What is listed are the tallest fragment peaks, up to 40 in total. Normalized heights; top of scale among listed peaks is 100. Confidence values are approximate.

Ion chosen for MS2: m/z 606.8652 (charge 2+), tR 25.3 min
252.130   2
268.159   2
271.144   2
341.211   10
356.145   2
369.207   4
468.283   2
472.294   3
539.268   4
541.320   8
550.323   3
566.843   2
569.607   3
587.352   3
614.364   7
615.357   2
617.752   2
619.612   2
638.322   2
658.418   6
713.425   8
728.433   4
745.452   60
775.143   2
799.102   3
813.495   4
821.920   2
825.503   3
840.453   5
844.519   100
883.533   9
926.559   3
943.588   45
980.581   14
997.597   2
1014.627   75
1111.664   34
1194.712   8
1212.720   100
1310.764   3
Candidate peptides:
* TPAVVSERLKI (99%)
PTMs: none | Chemical formula: C54H97N15O16 | Mass error: -6.5 ppm | Share of listed intensity explained: 84% | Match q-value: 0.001 | Protein: Small ribosomal subunit protein eS25 (RPS25, P62851) | Protein positions: 69-79
Interpreted peaks: 658.418 y5 | 745.452 y6 | 844.519 y7 | 943.588 y8 | 472.294 y8++ | 1014.627 y9 | 1111.664 y10 | 369.207 b4 | 468.283 b5 | 840.453 b8 | 541.320 b10++ | 728.433 y6-NH3 | 926.559 y8-NH3 | 997.597 y9-NH3 | 252.130 b3-H2O | 341.211 a4 | 1212.720 prec | 268.159 int. PAV

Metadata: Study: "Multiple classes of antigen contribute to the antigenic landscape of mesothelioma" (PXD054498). The sample was obtained from Homo sapiens. Conditions of this sample: material: pleural effusion cells; clinical group: epithelioid malignant pleural mesothelioma; extract: HLA class I peptides (W6/32 immunoprecipitation). No protease was used to prepare these peptides. Recorded on Bruker Daltonics timsTOF series.